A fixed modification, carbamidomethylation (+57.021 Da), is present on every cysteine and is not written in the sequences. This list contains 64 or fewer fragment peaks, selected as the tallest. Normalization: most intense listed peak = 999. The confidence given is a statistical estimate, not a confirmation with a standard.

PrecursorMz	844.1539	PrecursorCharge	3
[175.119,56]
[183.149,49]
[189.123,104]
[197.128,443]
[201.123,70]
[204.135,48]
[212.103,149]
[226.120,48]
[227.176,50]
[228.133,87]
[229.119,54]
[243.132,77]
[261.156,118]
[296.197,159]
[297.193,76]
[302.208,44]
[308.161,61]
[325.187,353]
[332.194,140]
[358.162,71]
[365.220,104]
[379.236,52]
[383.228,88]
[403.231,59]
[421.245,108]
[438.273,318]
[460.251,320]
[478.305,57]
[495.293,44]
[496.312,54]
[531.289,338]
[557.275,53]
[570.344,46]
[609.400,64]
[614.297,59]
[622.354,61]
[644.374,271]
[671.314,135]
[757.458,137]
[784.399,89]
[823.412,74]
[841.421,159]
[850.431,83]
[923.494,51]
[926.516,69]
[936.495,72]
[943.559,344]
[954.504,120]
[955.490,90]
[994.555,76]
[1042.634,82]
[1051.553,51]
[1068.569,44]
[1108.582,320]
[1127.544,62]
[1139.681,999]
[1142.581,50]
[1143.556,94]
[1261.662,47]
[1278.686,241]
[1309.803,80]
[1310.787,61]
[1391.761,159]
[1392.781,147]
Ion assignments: 204.135 [y2+]; 261.156 [y3+]; 332.194 [y4+]; 403.231 [y5+]; 460.251 [y6+]; 531.289 [y7+]; 644.374 [y8+]; 757.458 [y9+]; 379.236 [y9++]; 943.559 [y11+]; 1042.634 [y12+]; 1139.681 [y13+]; 570.344 [y13++]; 212.103 [b2+]; 325.187 [b3+]; 438.273 [b4+]; 622.354 [b6+]; 923.494 [b9+]; 1051.553 [b11+]; 1108.582 [b12+]; 1278.686 [b14+]; 1391.761 [b15+]; 308.161 [b3-NH3+]; 421.245 [b4-NH3+]; 1261.662 [b14-NH3+]; 297.193 [a3+]; 197.128 [int(PV)]; 201.123 [int(SL)]; 227.176 [int(LL)]; 228.133 [int(GGL)]; 296.197 [int(PVV)]; 383.228 [int(PVVS)]; 496.312 [int(PVVSL)]; 557.275 [int(PSPFGA)]; 609.400 [int(PVVSLL)]
Sequence: NPLLPSPFGAGGLGLPVVSLLAGAAGGK - 99%
Share of listed intensity explained: 73%
From protein: Zinc finger protein GLIS2 (GLIS2, Q9BZE0)
Location: 414-441
Precursor neutral mass: 2529.440 Da
Residues the ladder does not order: N1-P2, P5-S6, P7-G9, A10-G11, L13-G14, V18-S19, G27-K28

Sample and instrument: Organism of origin: Homo sapiens. Sample details: material: cell line; strain: JHOS4. Proteins were proteolysed with trypsin. Peptides were fragmented with HCD.